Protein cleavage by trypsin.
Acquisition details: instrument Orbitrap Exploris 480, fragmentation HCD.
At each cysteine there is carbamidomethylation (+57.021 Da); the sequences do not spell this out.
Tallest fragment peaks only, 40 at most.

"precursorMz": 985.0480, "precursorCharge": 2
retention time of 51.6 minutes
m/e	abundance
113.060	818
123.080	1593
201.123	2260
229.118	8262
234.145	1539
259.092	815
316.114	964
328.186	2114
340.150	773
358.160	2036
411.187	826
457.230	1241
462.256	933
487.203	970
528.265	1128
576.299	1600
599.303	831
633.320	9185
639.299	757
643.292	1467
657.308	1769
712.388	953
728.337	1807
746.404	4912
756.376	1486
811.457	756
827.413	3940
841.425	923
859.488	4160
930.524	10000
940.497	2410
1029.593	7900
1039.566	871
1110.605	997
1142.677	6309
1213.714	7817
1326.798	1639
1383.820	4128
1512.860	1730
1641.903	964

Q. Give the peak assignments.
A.
y2+: 234.145
y4+: 462.256
y5+: 576.299
y6+: 633.320
y7+: 746.404
y8+: 859.488
y9+: 930.524
y10+: 1029.593
y11+: 1142.677
y12+: 1213.714
y13+: 1326.798
y14+: 1383.820
y15+: 1512.860
y16+: 1641.903
b2+: 229.118
b3+: 328.186
b4+: 457.230
b6+: 643.292
b7+: 756.376
b8+: 827.413
b9+: 940.497
b10+: 1039.566
b11+: 1110.605
a2+: 201.123
EE internal: 259.092
EEG internal: 316.114
EVE-H2O internal: 340.150
EVE internal: 358.160
EVEE internal: 487.203

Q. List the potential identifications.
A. VEVEEGLALVALIGNDLSK
Posterior probability: 99%

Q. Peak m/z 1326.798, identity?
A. The peak at m/z 1326.798 is the ion y13+, which here means the last 13 residues (LALVALIGNDLSK), charge 1+.

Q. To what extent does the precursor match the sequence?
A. The theoretical value, m/z 985.0462, yields a relative error of +1.8 ppm.

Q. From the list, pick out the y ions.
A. y2, y4, y5, y6, y7, y8, y9, y10, y11, y12, y13, y14, y15 and y16.